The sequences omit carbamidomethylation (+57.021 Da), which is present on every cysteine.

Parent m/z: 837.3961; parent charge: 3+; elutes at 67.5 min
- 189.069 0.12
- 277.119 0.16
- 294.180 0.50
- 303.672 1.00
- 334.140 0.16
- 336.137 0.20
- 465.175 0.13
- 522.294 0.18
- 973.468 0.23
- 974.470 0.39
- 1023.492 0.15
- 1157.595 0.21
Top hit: MGFEVEASHHEVAIGQHEIDFK
Confidence: good
Molecular formula: C111H164N30O35S | Calculated mass: 2509.1696 Da | Error: -1.2 ppm | Source protein: Glutamine synthetase (glnA, A0AAX1K149) | Residues: 180-201 | Protein's organism: Streptococcus mutans | Measured neutral mass: 2509.166 Da
What each peak is: 189.069 -> b2, 277.119 -> internal-FE, 294.180 -> y2, 334.140 -> internal-GFE, 336.137 -> b3, 465.175 -> b4, 522.294 -> y4, 973.468 -> y8, 1023.492 -> y18²⁺, 1157.595 -> y10

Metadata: The sample originates from Streptococcus mutans serotype C. The sample: material: cytoplasmic membrane; medium: Terleckyj defined medium; genotype: wild type. Protease: trypsin. Analysis was carried out on Q Exactive HF.